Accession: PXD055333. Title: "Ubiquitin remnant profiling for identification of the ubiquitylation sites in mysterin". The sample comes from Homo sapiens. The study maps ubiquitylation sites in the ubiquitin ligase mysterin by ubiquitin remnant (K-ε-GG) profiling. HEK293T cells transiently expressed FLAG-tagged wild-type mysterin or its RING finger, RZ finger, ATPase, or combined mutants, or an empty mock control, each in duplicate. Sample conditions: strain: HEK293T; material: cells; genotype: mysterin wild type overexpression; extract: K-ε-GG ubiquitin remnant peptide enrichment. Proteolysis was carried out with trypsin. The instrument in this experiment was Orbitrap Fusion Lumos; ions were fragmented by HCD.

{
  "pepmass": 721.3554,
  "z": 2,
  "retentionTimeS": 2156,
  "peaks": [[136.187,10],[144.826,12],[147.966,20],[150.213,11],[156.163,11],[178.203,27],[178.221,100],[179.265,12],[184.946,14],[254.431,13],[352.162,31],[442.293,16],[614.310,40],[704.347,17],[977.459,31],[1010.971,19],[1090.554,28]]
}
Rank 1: DVHLSK[GG]EQESR
ID confidence: strong, 90%
Mods: a diglycine remnant of ubiquitin on K6 | Theoretical neutral mass: 1440.6957 Da | Mass error: +0.4 ppm | Bond coverage: 3 of 10 | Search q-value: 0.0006 | Protein match: Protein polybromo-1 (PBRM1, Q86U86) | Location: 1637-1647 | Organism: Homo sapiens | Stretches of unproven order: D1-V2, S5-R11
Fragment annotation:
b3	352.162
y9 2+	614.310
y7	977.459
y8	1090.554